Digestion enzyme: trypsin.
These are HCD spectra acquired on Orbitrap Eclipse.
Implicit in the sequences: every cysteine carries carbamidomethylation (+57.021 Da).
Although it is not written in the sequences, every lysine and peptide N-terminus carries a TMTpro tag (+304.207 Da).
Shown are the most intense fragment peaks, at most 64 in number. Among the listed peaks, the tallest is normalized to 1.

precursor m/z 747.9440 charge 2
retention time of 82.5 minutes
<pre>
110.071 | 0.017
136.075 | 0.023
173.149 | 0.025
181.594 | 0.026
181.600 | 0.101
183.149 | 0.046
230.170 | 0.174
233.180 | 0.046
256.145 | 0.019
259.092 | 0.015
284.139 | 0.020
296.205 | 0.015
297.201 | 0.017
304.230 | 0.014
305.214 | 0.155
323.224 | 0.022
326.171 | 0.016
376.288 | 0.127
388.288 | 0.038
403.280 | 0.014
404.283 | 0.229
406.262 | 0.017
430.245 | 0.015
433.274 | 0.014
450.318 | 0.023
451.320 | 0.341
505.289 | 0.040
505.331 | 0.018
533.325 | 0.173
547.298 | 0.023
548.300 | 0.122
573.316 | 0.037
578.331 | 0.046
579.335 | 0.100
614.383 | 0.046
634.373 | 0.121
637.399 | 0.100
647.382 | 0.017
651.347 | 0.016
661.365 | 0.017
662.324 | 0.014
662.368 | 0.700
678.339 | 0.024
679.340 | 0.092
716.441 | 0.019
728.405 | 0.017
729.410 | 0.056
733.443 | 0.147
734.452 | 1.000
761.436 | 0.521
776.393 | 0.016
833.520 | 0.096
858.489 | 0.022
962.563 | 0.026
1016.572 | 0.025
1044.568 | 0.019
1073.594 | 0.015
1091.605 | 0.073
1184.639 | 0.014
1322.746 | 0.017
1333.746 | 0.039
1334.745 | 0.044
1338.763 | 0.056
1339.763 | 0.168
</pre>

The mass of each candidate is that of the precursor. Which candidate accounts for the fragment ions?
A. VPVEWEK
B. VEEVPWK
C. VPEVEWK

Option B, VEEVPWK. b and y ions with a match: 4 for A, 12 for B and 7 for C.

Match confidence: very high
Ions assigned:
* 451.320 = y1
* 637.399 = y2
* 734.452 = y3
* 833.520 = y4
* 962.563 = y5
* 1091.605 = y6
* 404.283 = b1
* 533.325 = b2
* 662.368 = b3
* 761.436 = b4
* 858.489 = b5
* 1044.568 = b6
* 716.441 = y3-H2O
* 1073.594 = y6-H2O
* 376.288 = a1
* 505.331 = a2
* 634.373 = a3
* 733.443 = a4
* 1016.572 = a6
* 256.145 = internal PW-CO
* 259.092 = internal EE
* 284.139 = internal PW
* 326.171 = internal EVP
* 305.214 = intact tag